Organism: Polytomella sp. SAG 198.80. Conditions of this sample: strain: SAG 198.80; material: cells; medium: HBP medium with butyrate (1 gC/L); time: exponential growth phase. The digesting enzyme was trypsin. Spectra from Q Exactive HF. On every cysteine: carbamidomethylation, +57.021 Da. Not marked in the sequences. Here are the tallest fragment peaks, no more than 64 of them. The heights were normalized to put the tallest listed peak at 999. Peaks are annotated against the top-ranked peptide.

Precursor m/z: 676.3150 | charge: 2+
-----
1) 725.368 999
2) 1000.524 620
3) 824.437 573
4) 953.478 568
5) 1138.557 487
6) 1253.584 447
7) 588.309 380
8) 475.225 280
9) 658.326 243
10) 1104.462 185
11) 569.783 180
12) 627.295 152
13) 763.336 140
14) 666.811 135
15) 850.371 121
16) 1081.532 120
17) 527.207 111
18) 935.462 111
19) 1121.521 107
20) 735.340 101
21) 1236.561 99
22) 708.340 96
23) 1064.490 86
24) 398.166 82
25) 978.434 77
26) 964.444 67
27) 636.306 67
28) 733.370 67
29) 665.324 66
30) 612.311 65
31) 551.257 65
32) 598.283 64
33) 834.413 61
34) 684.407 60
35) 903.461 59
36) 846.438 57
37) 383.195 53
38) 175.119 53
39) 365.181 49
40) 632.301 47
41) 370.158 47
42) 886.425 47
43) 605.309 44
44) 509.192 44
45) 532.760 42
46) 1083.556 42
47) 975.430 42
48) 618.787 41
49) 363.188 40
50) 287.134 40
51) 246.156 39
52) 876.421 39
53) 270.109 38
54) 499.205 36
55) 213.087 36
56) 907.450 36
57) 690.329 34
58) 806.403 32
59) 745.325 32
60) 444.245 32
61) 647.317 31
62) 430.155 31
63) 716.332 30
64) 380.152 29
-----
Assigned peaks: y1 (175.119); y2-NH3 (287.134); y5 (605.309); y6-NH3 (716.332); y6 (733.370); y7 (846.438); y8 (903.461); y9 (1000.524); y10-CH4SO (1083.556)
Interpretation: GM[+15.9949]M[+15.9949]PGIQGMLER, highly likely, 90%
Monoisotopic mass: 1350.6094 Da | Explained intensity: 12% | Source protein: ferredoxin--NADP(+) reductase (PPAR00522_LOCUS18055, A0A7S0YNY5) | Protein positions: 310-321 | Precursor neutral mass: 1350.615 Da | Stretches of unproven order: G1-M3, G8-E11